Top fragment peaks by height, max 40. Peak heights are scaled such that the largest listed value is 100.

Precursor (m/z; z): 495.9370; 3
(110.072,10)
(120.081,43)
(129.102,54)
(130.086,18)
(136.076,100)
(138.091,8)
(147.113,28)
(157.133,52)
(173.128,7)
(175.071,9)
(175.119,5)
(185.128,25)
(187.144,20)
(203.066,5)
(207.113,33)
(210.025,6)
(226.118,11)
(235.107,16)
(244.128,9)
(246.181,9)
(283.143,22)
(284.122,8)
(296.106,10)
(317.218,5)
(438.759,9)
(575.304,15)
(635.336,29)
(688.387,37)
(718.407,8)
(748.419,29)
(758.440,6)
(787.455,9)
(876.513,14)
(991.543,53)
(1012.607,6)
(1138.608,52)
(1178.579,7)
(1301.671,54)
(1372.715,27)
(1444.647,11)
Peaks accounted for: 136.076 immonium Y; 129.102 y1-18; 1301.671 y11; 991.543 y9; 157.133 a2; 1138.608 y10; 120.081 immonium F; 207.113 int AY-28; 635.336 y6; 748.419 y7; 147.113 y1; 1372.715 y12; 185.128 b2; 130.086 y1-17; 235.107 int AY; 876.513 y8; 438.759 y8^2+; 175.071 int SS; 246.181 y2; 244.128 int DK
Best hit: LAYFDKINSSTVK (prob. 0.99)
Modified residues: none
Molecular formula: C68H108N16O21
Calculated monoisotopic mass: 1484.7875 Da
Source protein: Lipoprotein (Fjoh_3635, A5FDR6)
Protein positions: 179-191
Organism: Flavobacterium johnsoniae
Residues the ladder does not order: N8-T11

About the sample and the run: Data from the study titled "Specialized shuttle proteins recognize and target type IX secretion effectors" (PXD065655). Taxonomy: Flavobacterium johnsoniae. The study asks which PorP/SprF-like shuttle proteins recognize Type B C-terminal domains (CTDs) of type IX secretion substrates in Flavobacterium johnsoniae. Strains producing sfGFP fused to various CTDs, or periplasmic sfGFP as a control, were cross-linked and anti-GFP pull-downs were analysed by label-free quantitative proteomics, with three biological replicates each injected three times. enzyme=trypsin. MS used: Q Exactive Plus. The software merged each recognised isotope cluster into one peak at charge 1.